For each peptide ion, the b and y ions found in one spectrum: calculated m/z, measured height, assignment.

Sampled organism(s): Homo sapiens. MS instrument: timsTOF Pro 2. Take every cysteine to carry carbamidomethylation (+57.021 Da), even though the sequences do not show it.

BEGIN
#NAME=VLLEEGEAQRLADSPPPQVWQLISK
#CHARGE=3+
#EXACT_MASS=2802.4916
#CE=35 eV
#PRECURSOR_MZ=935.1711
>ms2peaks
	234.145;37 y2
	326.244;44 b3
	347.229;22 y3
	455.286;23 b4
	549.819;31 y9^2
	584.329;21 b5
	598.345;47 y10^2
	619.841;23 b11^2
	641.350;22 b6
	646.872;100 y11^2
	655.359;72 b12^2
	690.388;50 y12^2
	712.873;50 b13^2
	747.901;32 y13^2
	756.389;71 b14^2
	774.451;25 y6
	783.420;14 y14^2
	804.915;32 b15^2
	841.430;30 b8
	873.519;16 y7
	918.012;36 y16^2
	965.997;35 b18^2
	982.042;29 y17^2
	1015.531;51 b19^2
	1017.560;27 y18^2
	1082.081;31 y19^2
	1098.631;7 y9
	1110.592;22 y20^2
	1172.600;23 b21^2
	1175.114;23 y21^2
	1195.683;15 y10
	1238.674;12 b11
	1239.635;34 y22^2
	1285.684;19 b23^2
	1292.736;22 y11
	1296.177;43 y23^2
	1309.711;25 b12
	1379.768;23 y12
	1424.738;13 b13
	1494.795;7 y13
	1511.770;11 b14
	1565.832;11 y14
END

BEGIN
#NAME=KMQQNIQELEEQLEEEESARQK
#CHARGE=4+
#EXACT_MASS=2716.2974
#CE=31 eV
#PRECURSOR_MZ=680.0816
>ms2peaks
	295.174;34 y5^2
	315.655;42 b5^2
	359.696;36 y6^2
	372.197;33 b6^2
	388.201;80 b3
	431.272;24 y3
	436.226;74 b7^2
	488.738;46 y8^2
	500.748;60 b8^2
	502.310;36 y4
	516.260;75 b4
	553.260;76 y9^2
	557.290;45 b9^2
	589.342;43 y5
	609.802;58 y10^2
	621.811;48 b10^2
	630.303;89 b5
	673.831;51 y11^2
	686.332;29 b11^2
	718.384;15 y6
	738.352;60 y12^2
	743.387;94 b6
	750.362;28 b12^2
	802.874;33 y13^2
	847.427;8 y7
	859.416;56 y14^2
	871.425;29 b14^2
	871.445;49 b7
	923.937;100 y15^2
	976.469;24 y8
	987.966;56 y16^2
	1000.467;17 b16^2
	1000.488;20 b8
	1044.508;27 y17^2
	1105.512;8 y9
	1108.505;17 b18^2
	1113.572;31 b9
	1218.596;29 y10
	1346.655;13 y11
END

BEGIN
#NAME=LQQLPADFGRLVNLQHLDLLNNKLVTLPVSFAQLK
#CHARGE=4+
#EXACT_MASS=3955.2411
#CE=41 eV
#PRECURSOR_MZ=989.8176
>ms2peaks
	370.208;45 b3
	445.261;100 y8^2
	483.293;79 b4
	580.345;46 b5
	693.393;68 y6
	847.473;71 b15^2
	889.514;45 y8
	1002.598;45 y9
	1103.646;45 y10
	1202.714;56 y11
	1239.684;74 b11
	1315.798;24 y12
	1534.374;32 b27^2
END

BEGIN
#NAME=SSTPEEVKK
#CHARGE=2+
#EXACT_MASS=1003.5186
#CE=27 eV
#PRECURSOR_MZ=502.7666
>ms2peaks
	275.208;52 y2
	374.276;22 y3
	503.319;28 y4
	631.257;20 b6
	632.361;37 y5
	729.414;100 y6
	830.462;33 y7
	917.494;27 y8
END

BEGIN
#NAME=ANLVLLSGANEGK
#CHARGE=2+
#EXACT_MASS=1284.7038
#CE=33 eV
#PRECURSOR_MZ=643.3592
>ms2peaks
	299.171;54 b3
	333.177;64 y3
	398.240;69 b4
	511.324;46 b5
	518.257;48 y5
	575.278;40 y6
	624.408;46 b6
	662.310;72 y7
	711.440;14 b7
	775.394;51 y8
	888.479;100 y9
	987.547;45 y10
	1100.631;32 y11
END

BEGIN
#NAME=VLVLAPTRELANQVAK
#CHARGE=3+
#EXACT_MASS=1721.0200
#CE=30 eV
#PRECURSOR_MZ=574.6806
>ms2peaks
	213.160;16 b2
	218.150;2 y2
	312.228;11 b3
	317.218;20 y3
	425.312;4 b4
	514.796;19 y9^2
	559.320;15 y5
	565.320;25 y10^2
	613.846;44 y11^2
	630.357;24 y6
	649.365;26 y12^2
	694.450;15 b7
	705.907;44 y13^2
	743.441;14 y7
	755.441;100 y14^2
	811.983;22 y15^2
	1226.685;9 y11
END